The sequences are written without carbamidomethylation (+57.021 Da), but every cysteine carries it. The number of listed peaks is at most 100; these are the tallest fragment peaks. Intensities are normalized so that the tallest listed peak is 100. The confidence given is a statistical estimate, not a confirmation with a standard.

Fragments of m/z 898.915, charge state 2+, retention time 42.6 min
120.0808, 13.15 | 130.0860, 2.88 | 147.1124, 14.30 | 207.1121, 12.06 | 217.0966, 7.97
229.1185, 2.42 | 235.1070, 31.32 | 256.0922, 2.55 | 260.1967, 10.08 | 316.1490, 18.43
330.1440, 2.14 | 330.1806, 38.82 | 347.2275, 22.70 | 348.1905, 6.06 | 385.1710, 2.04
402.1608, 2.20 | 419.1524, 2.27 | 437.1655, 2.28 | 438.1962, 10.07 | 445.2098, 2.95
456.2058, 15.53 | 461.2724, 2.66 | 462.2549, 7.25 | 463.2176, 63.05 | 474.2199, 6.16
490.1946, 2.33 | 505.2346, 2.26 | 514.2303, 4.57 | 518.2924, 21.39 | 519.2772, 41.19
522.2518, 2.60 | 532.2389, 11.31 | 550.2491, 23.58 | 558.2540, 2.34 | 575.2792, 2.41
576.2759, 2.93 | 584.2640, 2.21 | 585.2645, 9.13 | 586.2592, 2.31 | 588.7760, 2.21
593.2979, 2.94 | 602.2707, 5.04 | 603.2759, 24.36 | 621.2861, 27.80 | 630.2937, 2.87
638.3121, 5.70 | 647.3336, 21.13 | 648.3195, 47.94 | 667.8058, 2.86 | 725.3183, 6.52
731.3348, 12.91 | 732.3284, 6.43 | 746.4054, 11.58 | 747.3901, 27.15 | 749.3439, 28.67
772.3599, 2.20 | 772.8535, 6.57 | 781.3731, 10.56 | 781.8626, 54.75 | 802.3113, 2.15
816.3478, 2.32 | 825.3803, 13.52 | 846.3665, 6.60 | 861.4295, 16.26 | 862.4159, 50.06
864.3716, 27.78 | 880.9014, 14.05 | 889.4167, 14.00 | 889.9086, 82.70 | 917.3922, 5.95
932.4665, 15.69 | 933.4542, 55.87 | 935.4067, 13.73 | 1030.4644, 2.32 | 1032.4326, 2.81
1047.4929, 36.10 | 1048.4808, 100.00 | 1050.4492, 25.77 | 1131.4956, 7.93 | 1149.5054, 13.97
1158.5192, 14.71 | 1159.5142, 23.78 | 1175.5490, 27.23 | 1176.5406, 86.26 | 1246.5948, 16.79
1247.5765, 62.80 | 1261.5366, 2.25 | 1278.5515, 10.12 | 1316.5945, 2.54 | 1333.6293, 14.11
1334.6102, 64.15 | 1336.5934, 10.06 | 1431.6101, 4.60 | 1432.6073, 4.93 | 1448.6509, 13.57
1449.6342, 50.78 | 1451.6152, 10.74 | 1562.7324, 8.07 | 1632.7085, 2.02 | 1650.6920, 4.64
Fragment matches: 147.1124 = y1, 260.1967 = y2, 347.2275 = y3, 462.2549 = y4, 519.2772 = y5, 648.3195 = y6, 747.3901 = y7, 862.4159 = y8, 933.4542 = y9, 1048.4808 = y10, 1176.5406 = y11, 588.7760 = y11++, 1247.5765 = y12, 1334.6102 = y13, 667.8058 = y13++, 1449.6342 = y14, 725.3183 = y14++, 1562.7324 = y15, 781.8626 = y15++, 825.3803 = y16++, 235.1070 = b2, 348.1905 = b3, 463.2176 = b4, 550.2491 = b5, 621.2861 = b6, 749.3439 = b7, 864.3716 = b8, 935.4067 = b9, 1050.4492 = b10, 1149.5054 = b11, 1278.5515 = b12, 1650.6920 = b16, 130.0860 = y1-NH3, 1030.4644 = y10-H2O, 1158.5192 = y11-H2O, 1159.5142 = y11-NH3, 1316.5945 = y13-H2O, 1431.6101 = y14-H2O, 772.8535 = y15-H2O++, 217.0966 = b2-H2O, 330.1806 = b3-H2O, 445.2098 = b4-H2O, 532.2389 = b5-H2O, 603.2759 = b6-H2O, 731.3348 = b7-H2O, 732.3284 = b7-NH3, 846.3665 = b8-H2O, 917.3922 = b9-H2O, 1032.4326 = b10-H2O, 1131.4956 = b11-H2O, 1261.5366 = b12-NH3, 1432.6073 = b14-H2O, 1632.7085 = b16-H2O, 207.1121 = a2, 522.2518 = a5, 889.9086 = p-H2O++, 229.1185 = internal LD, 316.1490 = internal SLD, 402.1608 = internal DSAQ, 120.0808 = imm. F
Peptide call: FSLDSAQDADVEGN[+0.9840]SLK (0.90)
PTMs: deamidation on N14
Organism: Homo sapiens
Observed mass: 1795.815 Da
Order not shown by the fragments: none

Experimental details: Origin (species): Homo sapiens. Protease used: trypsin. The experiment used HCD for fragmentation.